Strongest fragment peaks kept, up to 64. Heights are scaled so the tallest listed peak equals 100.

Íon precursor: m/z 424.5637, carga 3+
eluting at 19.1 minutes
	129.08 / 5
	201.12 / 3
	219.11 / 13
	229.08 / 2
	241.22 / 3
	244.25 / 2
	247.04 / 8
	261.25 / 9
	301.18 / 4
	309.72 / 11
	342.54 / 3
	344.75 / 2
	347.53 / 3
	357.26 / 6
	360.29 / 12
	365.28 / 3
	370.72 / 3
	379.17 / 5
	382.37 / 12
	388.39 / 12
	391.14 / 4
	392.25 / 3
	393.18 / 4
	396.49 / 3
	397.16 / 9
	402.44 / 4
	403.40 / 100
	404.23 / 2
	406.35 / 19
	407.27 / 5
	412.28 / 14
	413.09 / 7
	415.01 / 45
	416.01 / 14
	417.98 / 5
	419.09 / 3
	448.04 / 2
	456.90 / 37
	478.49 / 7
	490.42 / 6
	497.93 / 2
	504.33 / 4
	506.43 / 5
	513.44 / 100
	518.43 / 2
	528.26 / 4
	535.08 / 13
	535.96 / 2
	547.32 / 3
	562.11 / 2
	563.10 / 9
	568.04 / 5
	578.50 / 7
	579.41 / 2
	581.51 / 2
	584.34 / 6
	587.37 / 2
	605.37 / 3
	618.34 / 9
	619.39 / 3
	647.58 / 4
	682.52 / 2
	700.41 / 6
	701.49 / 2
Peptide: M(ox)VLATRPPENK, near certain, 98%
Mods: oxidation on M1; Molecular formula: C54H94N16O17S; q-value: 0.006; Residues whose order the peaks leave open: A4-R6, P7-E9, N10-K11
Matched peaks: 219.11 a2 | 261.25 y2 | 360.29 b3 | 412.28 y7-18^2 | 456.90 y8^2 | 513.44 y9^2 | 563.10 y10^2 | 584.34 y5

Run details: The specimen is from Bacteroides thetaiotaomicron. Sample conditions: strain: 3731. The protein sample was treated with trypsin for digestion. Instrument and fragmentation method: LTQ Orbitrap Classic, CID. Fragments were measured at unit resolution, so match them within 0.5 m/z.